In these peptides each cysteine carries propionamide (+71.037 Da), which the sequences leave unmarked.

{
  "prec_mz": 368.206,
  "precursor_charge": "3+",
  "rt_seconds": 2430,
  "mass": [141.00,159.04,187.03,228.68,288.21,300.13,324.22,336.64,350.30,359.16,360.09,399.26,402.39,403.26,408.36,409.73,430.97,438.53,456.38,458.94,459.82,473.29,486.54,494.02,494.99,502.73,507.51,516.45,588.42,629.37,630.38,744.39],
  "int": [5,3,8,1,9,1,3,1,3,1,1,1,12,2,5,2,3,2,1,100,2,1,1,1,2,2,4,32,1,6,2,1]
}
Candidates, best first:
- ADIRPFDIR, probability 0.99
Elemental formula: C49H79N15O14; Calculated mass: 1101.5931 Da; Explained intensity: 83%
Annotated peaks:
  458.94 y7++
  516.45 y8++
  402.39 y6++
  288.21 y2+
  187.03 b2+
  629.37 y5-H2O+
  408.36 b7++
  507.51 y8-H2O++
  159.04 a2+
  324.22 y5++
  630.38 y5-H2O+ M+1

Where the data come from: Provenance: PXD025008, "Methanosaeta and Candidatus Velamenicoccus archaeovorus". The sample: run type: fraction series; organism: Methanosaeta and Candidatus Velamenicoccus archaeovorus (enrichment culture); material: cells; medium: methanogenic medium with limonene as carbon source; fraction: gel slice 10. The protease here was trypsin. Note that the data were acquired on LTQ Orbitrap Velos with CID fragmentation. Fragments were measured at unit resolution, so match them within 0.5 m/z.